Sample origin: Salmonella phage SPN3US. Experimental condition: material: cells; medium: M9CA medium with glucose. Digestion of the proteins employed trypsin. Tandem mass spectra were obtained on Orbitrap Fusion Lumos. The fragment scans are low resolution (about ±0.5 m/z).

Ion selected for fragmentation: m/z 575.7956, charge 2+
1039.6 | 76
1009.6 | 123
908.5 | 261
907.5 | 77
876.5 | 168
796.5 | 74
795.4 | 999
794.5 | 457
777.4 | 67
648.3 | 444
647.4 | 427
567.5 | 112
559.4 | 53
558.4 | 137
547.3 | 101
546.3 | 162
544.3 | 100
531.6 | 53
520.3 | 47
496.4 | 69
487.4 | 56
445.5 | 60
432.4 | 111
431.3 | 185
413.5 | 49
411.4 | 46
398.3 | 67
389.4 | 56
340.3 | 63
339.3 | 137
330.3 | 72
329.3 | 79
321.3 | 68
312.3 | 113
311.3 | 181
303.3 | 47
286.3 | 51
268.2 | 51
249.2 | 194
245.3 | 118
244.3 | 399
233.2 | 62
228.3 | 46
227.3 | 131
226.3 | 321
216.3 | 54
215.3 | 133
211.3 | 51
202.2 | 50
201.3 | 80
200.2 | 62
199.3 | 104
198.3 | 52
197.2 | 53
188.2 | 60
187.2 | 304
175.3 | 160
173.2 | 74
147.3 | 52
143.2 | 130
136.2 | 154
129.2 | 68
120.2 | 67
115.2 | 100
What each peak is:
175.3	y1 +R
303.3	y2 +Q
431.3	y3 +Q
546.3	y4 +D
647.4	y5 +T
794.5	y6 +F
907.5	y7 +L
143.2	b2 +AA
244.3	b3 +T
286.3	y2-NH3
777.4	y6-NH3
226.3	b3-H2O
339.3	b4-H2O
115.2	a2
329.3	a4
120.2	imm(F)
Rank 1: AATLFTDQQR (firm, 99%)
PTMs: none; Elemental formula: C49H79N15O17; Calculated mass: 1149.5778 Da; Error: -1.0 ppm; Matched intensity: 33%; Order not shown by the fragments: none